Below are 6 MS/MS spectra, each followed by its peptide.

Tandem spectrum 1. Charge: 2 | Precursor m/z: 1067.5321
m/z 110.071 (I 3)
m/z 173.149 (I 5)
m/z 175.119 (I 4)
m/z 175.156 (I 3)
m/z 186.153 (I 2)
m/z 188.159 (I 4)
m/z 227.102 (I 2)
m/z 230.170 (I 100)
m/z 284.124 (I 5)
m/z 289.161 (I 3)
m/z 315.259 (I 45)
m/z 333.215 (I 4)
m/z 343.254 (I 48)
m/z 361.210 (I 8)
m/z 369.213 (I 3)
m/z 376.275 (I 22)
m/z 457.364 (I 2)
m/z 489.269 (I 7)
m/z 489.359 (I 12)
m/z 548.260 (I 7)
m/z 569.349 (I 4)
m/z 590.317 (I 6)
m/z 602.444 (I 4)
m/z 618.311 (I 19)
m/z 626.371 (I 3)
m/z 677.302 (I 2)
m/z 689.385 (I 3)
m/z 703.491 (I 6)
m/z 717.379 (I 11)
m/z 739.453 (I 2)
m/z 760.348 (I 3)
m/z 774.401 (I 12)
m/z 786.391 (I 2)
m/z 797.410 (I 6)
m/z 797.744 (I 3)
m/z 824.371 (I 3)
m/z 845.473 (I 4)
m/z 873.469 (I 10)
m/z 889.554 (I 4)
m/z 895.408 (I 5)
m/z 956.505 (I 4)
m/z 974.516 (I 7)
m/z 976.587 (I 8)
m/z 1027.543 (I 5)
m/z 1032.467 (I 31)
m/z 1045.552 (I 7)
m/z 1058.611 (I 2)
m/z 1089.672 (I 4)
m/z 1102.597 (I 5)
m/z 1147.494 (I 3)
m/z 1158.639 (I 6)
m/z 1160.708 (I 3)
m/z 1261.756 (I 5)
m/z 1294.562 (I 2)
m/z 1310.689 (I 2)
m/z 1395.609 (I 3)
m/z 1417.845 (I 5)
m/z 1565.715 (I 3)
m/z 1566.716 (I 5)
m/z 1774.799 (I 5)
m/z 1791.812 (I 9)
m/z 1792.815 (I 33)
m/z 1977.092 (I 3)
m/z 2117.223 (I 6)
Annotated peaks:
175.119 y1
289.161 y3
548.260 y5
677.302 y6
824.371 y7
895.408 y8
1032.467 y9
1147.494 y10
1294.562 y11
1395.609 y12
1565.715 y14
1791.812 y16
343.254 b1
569.349 b3
626.371 b4
739.453 b5
1102.597 b8
1310.689 b10
1774.799 y16-NH3
315.259 a1
284.124 int(PEG)
110.071 H immonium
230.170 intact tag
1566.716 y14 13C
Ranked matches:
* [TMT6plex]-IPEGLTFDHAFEC[Carbamidomethyl]VGGR: very high
Mods: a TMT 6/10/11-plex tag on the N-terminus and carbamidomethylation on C13
Theoretical neutral mass: 2133.0516 Da

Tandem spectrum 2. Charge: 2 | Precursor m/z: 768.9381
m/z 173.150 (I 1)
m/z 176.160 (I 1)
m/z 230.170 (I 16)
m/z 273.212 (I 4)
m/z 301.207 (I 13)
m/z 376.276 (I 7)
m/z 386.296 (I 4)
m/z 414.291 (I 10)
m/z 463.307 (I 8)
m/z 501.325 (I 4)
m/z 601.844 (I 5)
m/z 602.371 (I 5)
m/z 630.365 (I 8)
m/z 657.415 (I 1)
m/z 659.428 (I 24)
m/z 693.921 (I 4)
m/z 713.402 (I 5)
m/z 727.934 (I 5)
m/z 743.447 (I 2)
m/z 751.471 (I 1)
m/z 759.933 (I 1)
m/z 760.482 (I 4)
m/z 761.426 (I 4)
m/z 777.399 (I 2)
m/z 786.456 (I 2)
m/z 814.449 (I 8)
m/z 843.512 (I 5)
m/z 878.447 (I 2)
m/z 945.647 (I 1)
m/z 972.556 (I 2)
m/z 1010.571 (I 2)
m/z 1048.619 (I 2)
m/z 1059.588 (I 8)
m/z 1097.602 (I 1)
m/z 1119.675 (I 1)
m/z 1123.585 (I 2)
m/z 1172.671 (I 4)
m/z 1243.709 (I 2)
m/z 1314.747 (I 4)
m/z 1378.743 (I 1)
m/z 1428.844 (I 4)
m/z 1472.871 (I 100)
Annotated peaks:
376.276 y1
463.307 y2
659.428 y4
760.482 y5
1123.585 y8
301.207 b1
414.291 b2
501.325 b3
630.365 b4
777.399 b5
878.447 b6
743.447 y5-NH3
843.512 y6-CH4SO
972.556 y7-CH4SO
1059.588 y8-CH4SO
1172.671 y9-CH4SO
713.402 b5-CH4SO
814.449 b6-CH4SO
1010.571 b8-CH4SO
1097.602 b9-CH4SO
273.212 a1
386.296 a2
602.371 a4
759.933 precursor-H2O^2
230.170 intact tag
Ranked matches:
* [TMT6plex]-AISEM[Oxidation]TPVSK[TMT6plex]: very high
Mods: a TMT 6/10/11-plex tag on the N-terminus, oxidation on M5 and a TMT 6/10/11-plex tag on K10
Theoretical neutral mass: 1535.8635 Da
Source protein: 33 kDa chaperonin (hslO, P64400)

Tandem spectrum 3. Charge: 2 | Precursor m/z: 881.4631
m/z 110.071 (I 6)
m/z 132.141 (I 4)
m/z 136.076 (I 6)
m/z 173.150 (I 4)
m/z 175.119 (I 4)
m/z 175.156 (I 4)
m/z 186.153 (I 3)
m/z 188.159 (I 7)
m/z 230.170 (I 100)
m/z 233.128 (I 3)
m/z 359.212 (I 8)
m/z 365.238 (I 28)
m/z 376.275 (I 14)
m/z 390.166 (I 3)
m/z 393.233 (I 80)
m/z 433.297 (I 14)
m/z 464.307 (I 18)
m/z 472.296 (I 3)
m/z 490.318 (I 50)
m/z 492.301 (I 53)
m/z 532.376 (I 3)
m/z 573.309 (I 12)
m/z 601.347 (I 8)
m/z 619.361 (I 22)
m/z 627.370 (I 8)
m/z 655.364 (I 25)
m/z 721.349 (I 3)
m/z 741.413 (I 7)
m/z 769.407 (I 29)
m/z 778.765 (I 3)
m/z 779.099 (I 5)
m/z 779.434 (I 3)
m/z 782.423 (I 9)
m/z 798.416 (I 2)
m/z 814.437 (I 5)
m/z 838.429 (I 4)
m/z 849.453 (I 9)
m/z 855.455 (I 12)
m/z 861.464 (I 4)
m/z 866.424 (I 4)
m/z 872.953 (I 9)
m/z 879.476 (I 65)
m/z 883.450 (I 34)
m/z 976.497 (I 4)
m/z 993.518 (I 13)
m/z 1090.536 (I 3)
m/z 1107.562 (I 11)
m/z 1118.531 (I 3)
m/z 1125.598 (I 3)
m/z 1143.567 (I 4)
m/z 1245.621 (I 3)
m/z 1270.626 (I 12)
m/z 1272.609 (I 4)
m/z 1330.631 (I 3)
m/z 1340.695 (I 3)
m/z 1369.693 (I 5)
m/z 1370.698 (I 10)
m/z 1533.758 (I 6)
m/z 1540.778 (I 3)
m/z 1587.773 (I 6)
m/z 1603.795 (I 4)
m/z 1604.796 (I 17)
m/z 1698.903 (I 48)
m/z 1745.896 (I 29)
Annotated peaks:
376.275 y1
433.297 y2
490.318 y3
619.361 y4
782.423 y5
879.476 y6
993.518 y7
1107.562 y8
1270.626 y9
1369.693 y10
393.233 b1
492.301 b2
655.364 b3
769.407 b4
883.450 b5
1143.567 b7
1272.609 b8
601.347 y4-H2O
861.464 y6-H2O
976.497 y7-NH3
1090.536 y8-NH3
866.424 b5-NH3
365.238 a1
464.307 a2
627.370 a3
741.413 a4
855.455 a5
872.953 precursor-NH3^2
390.166 int(PYE)
136.076 Y immonium
230.170 intact tag
Ranked matches:
* [TMT6plex]-YVYNNPYEGGK[TMT6plex]: very high
Mods: a TMT 6/10/11-plex tag on the N-terminus and a TMT 6/10/11-plex tag on K11
Theoretical neutral mass: 1760.9139 Da
Source protein: Phosphoribosylformylglycinamidine synthase subunit PurL (purL, P65900)

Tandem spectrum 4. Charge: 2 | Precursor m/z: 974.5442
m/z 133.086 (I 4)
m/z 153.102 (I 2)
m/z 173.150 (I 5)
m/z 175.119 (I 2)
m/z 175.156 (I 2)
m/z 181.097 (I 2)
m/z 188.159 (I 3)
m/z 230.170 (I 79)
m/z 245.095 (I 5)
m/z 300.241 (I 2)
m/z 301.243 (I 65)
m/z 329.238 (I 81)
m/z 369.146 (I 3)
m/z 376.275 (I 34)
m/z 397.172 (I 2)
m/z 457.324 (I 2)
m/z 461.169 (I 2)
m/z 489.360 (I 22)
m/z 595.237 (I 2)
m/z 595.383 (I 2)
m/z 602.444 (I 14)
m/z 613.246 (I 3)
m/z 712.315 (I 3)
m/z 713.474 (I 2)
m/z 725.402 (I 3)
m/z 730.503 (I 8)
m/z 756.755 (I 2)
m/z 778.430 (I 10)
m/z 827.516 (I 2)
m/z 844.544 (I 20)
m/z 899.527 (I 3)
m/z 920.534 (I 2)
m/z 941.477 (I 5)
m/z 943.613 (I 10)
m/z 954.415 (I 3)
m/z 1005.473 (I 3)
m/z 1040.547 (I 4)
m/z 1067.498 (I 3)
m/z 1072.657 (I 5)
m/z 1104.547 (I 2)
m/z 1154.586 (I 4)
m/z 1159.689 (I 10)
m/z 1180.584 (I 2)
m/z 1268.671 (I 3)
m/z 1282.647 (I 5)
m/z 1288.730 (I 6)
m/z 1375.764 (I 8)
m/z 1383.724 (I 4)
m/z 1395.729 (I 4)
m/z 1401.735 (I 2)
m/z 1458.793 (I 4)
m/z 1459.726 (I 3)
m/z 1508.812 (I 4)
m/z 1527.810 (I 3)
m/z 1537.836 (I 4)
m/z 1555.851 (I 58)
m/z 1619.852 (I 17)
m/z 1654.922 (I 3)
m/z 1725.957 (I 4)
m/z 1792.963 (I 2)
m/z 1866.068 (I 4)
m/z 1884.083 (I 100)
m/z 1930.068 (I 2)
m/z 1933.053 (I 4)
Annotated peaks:
376.275 y1
489.360 y2
602.444 y3
730.503 y4
844.544 y5
943.613 y6
1072.657 y7
1159.689 y8
1288.730 y9
1375.764 y10
1619.852 y12
329.238 b1
1005.473 b7
1104.547 b8
1459.726 b11
713.474 y4-NH3
827.516 y5-NH3
1458.793 y11-CH4SO
1555.851 y12-CH4SO
725.402 b5-CH4SO
941.477 b7-CH4SO
1040.547 b8-CH4SO
1154.586 b9-CH4SO
1282.647 b10-CH4SO
1395.729 b11-CH4SO
1508.812 b12-CH4SO
301.243 a1
245.095 int(PM[Oxidation])
461.169 int(PM[Oxidation]SE)
230.170 intact tag
Ranked matches:
* [TMT6plex]-VPM[Oxidation]SESEVNQLLK[TMT6plex]: very high
Mods: a TMT 6/10/11-plex tag on the N-terminus, oxidation on M3 and a TMT 6/10/11-plex tag on K13
Theoretical neutral mass: 1947.0753 Da

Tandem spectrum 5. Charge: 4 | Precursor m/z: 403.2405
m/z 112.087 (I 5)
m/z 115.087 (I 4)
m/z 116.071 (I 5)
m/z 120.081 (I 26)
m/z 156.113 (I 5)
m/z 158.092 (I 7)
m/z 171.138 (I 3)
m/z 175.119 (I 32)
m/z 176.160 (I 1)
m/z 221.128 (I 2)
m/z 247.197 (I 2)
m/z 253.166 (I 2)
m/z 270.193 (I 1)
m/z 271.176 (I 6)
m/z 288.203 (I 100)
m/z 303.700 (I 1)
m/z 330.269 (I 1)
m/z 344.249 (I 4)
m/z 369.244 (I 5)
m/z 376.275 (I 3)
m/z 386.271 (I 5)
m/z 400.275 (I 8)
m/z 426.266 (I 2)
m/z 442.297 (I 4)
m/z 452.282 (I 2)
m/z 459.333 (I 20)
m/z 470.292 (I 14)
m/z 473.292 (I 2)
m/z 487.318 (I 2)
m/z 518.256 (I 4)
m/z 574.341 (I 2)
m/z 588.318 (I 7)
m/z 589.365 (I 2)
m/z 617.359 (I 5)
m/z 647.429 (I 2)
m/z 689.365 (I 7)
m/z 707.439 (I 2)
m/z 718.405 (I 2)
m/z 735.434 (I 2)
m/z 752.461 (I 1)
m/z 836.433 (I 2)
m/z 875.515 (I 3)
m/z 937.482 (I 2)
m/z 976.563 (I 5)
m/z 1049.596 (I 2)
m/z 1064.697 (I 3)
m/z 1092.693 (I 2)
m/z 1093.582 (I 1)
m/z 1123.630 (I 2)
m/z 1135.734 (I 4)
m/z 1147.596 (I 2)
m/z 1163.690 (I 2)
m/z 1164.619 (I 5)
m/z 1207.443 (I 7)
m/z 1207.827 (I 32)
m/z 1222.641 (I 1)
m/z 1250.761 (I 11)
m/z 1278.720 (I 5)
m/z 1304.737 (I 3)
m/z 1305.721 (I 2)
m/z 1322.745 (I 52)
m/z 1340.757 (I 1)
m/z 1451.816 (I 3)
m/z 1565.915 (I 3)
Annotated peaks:
175.119 y1
288.203 y2
518.256 y4
875.515 y5
976.563 y6
1123.630 y7
386.271 b1
487.318 b2
735.434 b4
1092.693 b5
1322.745 b7
158.092 y1-NH3
270.193 y2-H2O
271.176 y2-NH3
470.292 b2-NH3
617.359 b3-NH3
1304.737 b7-H2O
1305.721 b7-NH3
707.439 a4
1064.697 a5
473.292 int(K[TMT6plex]D)
574.341 int(TK[TMT6plex]D)
588.318 int(K[TMT6plex]DD)
689.365 int(TK[TMT6plex]DD)
112.087 R-NH3 immonium
120.081 F immonium
Ranked matches:
* [TMT6plex]-RTFTK[TMT6plex]DDIR: very high
Mods: a TMT 6/10/11-plex tag on the N-terminus and a TMT 6/10/11-plex tag on K5
Theoretical neutral mass: 1608.9353 Da

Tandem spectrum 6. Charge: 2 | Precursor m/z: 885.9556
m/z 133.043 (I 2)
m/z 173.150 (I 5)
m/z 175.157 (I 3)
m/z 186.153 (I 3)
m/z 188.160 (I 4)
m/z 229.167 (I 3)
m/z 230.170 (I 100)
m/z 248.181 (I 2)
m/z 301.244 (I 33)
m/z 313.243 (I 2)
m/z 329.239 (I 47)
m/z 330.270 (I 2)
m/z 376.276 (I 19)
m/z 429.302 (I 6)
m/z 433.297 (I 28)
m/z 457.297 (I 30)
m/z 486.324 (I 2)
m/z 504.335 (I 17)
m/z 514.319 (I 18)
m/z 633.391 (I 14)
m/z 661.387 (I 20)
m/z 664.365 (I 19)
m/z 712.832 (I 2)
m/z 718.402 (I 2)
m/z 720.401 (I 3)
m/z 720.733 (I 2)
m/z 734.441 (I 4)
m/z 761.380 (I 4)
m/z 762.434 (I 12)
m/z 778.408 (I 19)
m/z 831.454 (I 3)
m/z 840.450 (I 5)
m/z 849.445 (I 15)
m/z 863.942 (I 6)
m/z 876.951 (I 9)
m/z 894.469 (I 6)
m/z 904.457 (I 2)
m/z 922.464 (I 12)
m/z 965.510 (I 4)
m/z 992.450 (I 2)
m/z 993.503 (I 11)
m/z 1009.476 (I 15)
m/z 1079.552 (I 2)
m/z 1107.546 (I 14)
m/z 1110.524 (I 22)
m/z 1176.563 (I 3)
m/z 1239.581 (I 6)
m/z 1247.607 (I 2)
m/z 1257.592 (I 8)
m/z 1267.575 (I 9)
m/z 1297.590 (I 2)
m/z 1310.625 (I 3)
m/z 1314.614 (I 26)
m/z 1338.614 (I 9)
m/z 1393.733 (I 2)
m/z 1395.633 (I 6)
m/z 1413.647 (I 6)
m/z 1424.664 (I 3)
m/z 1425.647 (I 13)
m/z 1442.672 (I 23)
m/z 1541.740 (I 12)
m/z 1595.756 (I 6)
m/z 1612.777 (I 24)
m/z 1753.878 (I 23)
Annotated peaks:
376.276 y1
433.297 y2
504.335 y3
664.365 y4
778.408 y5
849.445 y6
1009.476 y7
1110.524 y8
1257.592 y9
1314.614 y10
1442.672 y11
329.239 b1
457.297 b2
514.319 b3
661.387 b4
762.434 b5
922.464 b6
993.503 b7
1107.546 b8
1267.575 b9
1338.614 b10
1395.633 b11
761.380 y5-NH3
992.450 y7-NH3
1239.581 y9-H2O
1297.590 y10-NH3
1424.664 y11-H2O
1425.647 y11-NH3
712.832 y11-H2O^2
904.457 b6-H2O
301.244 a1
429.302 a2
486.324 a3
633.391 a4
734.441 a5
894.469 a6
965.510 a7
1079.552 a8
1310.625 a10
876.951 precursor-H2O^2
133.043 C(cam) immonium
230.170 intact tag
Ranked matches:
* [TMT6plex]-VQGFTC[Carbamidomethyl]ANC[Carbamidomethyl]AGK[TMT6plex]: very high
Mods: a TMT 6/10/11-plex tag on the N-terminus, carbamidomethylation on C6, carbamidomethylation on C9 and a TMT 6/10/11-plex tag on K12
Theoretical neutral mass: 1769.8959 Da

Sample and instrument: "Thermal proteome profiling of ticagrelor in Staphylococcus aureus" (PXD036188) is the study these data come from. The sample derives from Staphylococcus aureus. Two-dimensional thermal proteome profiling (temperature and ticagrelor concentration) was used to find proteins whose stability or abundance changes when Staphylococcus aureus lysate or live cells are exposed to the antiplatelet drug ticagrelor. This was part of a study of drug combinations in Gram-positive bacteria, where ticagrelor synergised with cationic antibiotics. Enzymatic digestion was performed using trypsin. Instrument: Q Exactive.